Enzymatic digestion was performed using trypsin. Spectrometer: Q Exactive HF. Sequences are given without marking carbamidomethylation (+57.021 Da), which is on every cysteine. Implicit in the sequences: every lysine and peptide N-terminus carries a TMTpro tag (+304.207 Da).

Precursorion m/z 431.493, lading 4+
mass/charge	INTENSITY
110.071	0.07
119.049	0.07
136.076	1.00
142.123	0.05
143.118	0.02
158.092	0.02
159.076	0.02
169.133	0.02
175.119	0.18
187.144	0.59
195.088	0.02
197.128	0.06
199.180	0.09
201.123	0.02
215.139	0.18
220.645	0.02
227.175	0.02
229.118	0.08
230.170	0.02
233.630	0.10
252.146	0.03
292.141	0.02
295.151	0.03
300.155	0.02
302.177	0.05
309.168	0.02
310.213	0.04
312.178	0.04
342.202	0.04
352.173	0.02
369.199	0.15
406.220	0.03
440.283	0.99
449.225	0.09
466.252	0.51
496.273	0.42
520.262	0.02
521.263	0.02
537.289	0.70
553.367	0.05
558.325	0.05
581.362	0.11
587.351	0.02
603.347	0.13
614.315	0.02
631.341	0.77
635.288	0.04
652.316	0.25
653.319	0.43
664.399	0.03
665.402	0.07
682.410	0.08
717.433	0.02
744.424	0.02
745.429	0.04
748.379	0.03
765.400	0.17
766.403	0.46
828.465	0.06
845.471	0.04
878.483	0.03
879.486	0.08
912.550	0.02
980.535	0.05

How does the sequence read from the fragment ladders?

For the precursor at m/z 431.493 in charge state 4+, the neutral mass is 1721.943 Da.

The y-ion series, read from the C-terminus, with a start of 19.018 (water plus a proton):
y1 175.119: +156.101 = R
y2 312.178: +137.059 = H
y3 369.199: +57.021 = G
y4 466.252: +97.053 = P
y5 537.289: +71.037 = A
y6 652.316: +115.027 = D
y7 765.400: +113.084 = L/I
y8 878.483: +113.083 = L/I
From: last y ion; to: whole peptide (MH+); difference: 844.47 = a gap that this step does not resolve

The b series is read from the N-terminus and starts from a proton (1.007):
b2 631.341: +630.334 = maybe Y + Y, after taking off the terminal +304.21
b3 744.424: +113.083 = L/I
b4 845.471: +101.047 = T

These singly charged ions give only part of the sequence: [630.334]LTLLDAPGHR. L = Leu or Ile.

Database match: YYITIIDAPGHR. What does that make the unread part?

- [TMTpro]-YY: calculated 630.334, observed 630.334
Total: 1721.943 Da calculated, 1721.943 Da from the precursor.

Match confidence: 0.99
Labelled peaks: {"175.119": "y1 +R", "312.178": "y2 +H", "369.199": "y3 +G", "466.252": "y4 +P", "233.630": "y4++", "537.289": "y5 +A", "652.316": "y6 +D", "765.400": "y7 +I", "878.483": "y8 +I", "631.341": "b2 +YY", "744.424": "b3 +I", "845.471": "b4 +T", "158.092": "y1-NH3", "295.151": "y2-NH3", "352.173": "y3-NH3", "449.225": "y4-NH3", "520.262": "y5-NH3", "635.288": "y6-NH3", "748.379": "y7-NH3", "440.283": "a1", "603.347": "a2", "187.144": "internal IT-CO", "195.088": "internal GH", "197.128": "internal IT-H2O", "199.180": "internal II-CO", "201.123": "internal ID-CO", "215.139": "internal IT", "227.175": "internal II", "229.118": "internal ID", "292.141": "internal PGH", "300.155": "internal IDA", "342.202": "internal IID", "110.071": "H immonium", "136.076": "Y immonium"}